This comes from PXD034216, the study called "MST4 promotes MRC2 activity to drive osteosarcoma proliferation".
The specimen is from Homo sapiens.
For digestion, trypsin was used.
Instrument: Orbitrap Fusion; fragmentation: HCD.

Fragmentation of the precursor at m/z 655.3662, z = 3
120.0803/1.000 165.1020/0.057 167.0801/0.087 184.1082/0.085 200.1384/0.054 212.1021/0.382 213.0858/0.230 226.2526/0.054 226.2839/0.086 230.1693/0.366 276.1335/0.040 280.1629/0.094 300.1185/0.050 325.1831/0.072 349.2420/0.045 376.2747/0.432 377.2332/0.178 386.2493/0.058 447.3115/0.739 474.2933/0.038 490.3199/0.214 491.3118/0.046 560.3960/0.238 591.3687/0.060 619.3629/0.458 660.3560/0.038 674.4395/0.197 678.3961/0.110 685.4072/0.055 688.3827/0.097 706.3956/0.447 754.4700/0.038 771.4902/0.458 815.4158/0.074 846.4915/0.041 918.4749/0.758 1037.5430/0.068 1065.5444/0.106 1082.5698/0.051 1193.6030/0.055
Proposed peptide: [+229.1629]-FLESPDFQPNIAK[+229.1629] (99%)
Formula: C86[13C]8H144N18[15N]2O25
Calculated monoisotopic mass: 1963.0821 Da
Error: -2.7 ppm
Observed mass: 1963.077 Da
Matched peaks:
immonium F 120.0803
b6 918.4749
y2 447.3115
b3 619.3629
y5 771.4902
b4 706.3956
y1 376.2747
internal PN 212.1021
cleaved tag 230.1693
y3 560.3960
internal PD 213.0858
b2 490.3199
y4 674.4395
a4 678.3961
b7 1065.5444
b4-H2O 688.3827
internal PN-CO 184.1082
a7 1037.5430
a3 591.3687
y5(2+) 386.2493
b8 1193.6030
internal SPD 300.1185
a1 349.2420
internal FQ 276.1335
y5-NH3 754.4700